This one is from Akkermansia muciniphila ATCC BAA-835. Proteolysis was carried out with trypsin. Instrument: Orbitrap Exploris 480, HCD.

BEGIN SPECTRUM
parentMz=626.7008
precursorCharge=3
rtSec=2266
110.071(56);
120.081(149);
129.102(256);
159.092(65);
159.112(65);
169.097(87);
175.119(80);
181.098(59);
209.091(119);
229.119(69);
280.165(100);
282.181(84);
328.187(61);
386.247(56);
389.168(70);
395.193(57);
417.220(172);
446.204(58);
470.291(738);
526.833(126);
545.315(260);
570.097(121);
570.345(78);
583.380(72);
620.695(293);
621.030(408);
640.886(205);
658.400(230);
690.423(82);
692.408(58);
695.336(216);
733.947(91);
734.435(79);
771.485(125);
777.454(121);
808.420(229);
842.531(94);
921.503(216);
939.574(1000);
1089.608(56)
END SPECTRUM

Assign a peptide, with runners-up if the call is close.
#1 QPVSSVDLLPALLKANGR, probability 99%

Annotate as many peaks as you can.
939.57 is y9; 470.29 is y9^2+; 621.03 is precursor-NH3^3+; 620.70 is precursor-H2O^3+; 545.32 is y5; 658.40 is y6; 808.42 is b8-H2O; 695.34 is b7-H2O; 921.50 is b9-H2O; 640.89 is y12^2+; 417.22 is y4; 526.83 is y10^2+; 771.49 is y7; 777.45 is y15^2+; 209.09 is b2-NH3; 169.10 is internal-PA; 282.18 is internal-LPA; 690.42 is y13^2+; 175.12 is y1; 583.38 is y11^2+; 389.17 is internal-SSVD; 229.12 is internal-DL; 328.19 is internal-VDL; 395.19 is b4-NH3; 386.25 is y7^2+

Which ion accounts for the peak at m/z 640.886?
Ion: y12^2+. m/z: 640.886. Corresponds to the last 12 residues (DLLPALLKANGR), charge 2+.

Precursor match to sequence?
Compared with the calculated m/z (626.6984), the error amounts to +3.8 ppm.

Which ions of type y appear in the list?
y1, y4, y5, y6, y7, y9, y10, y11, y12, y13 and y15.

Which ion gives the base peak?
Peak at m/z 939.574, assigned y9: the last 9 residues (PALLKANGR), charge 1+.